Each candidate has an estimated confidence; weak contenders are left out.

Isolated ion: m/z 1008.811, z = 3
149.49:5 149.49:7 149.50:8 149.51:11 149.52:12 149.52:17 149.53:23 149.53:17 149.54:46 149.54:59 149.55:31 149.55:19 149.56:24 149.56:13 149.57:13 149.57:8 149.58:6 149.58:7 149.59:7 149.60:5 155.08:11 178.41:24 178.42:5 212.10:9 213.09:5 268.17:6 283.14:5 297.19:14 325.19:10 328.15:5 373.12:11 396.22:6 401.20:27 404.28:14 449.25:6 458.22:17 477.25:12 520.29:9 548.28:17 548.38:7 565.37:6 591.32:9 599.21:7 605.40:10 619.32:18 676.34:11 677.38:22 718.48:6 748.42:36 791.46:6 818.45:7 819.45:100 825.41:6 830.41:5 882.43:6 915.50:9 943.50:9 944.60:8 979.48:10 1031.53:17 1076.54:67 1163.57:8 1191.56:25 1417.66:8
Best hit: [+304.2071]-VSADAAPDC[+57.0215]PETSNQTPPGPGAAAGPGID
Confidence: 0.90
Other contenders: none close
Modified residues: a TMTpro tag on the N-terminus and carbamidomethylation on C9; Elemental formula: C120[13C]7H199N33[15N]2O48S; Matched intensity: 44%; Backbone bonds with an ion: 13 of 28; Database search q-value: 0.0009; Precursor neutral mass: 3023.411 Da; Order taken from the database: S2-D4, P7-D8, P10-E11, T12-T16, P20-A24, P26-D29
Fragment assignments:
| m/z | ion |
|---|---|
| 401.20 | y4 |
| 458.22 | y5 |
| 825.41 | y10 |
| 882.43 | y11 |
| 979.48 | y12 |
| 1076.54 | y13 |
| 404.28 | b1 |
| 677.38 | b4 |
| 748.42 | b5 |
| 819.45 | b6 |
| 1031.53 | b8 |
| 1191.56 | b9 |
| 1417.66 | b11 |
| 791.46 | a6 |
| 1163.57 | a9 |
| 212.10 | int(GPG) |
| 268.17 | int(PGI) |
| 283.14 | int(GPGA) |
| 325.19 | int(GPGI) |
| 328.15 | int(PET) |
| 373.12 | int(PDC[+57.0215]) |
| 477.25 | int(PPGPGA) |
| 599.21 | int(PDC[+57.0215]PE) |

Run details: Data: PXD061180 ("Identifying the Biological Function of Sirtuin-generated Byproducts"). Source organism: Homo sapiens. Experimental condition: strain: HCT116; material: cell lysate; extract: soluble fraction after 48-58 °C heat gradient; multiplexed treatments: water control, O-acetyl-ADP-ribose, ADP-ribose, nicotinamide, NAD, AMP (1 mM each). The peptides come from proteins digested with trypsin. Instrument used: Orbitrap Fusion Lumos. Fragmentation used: HCD.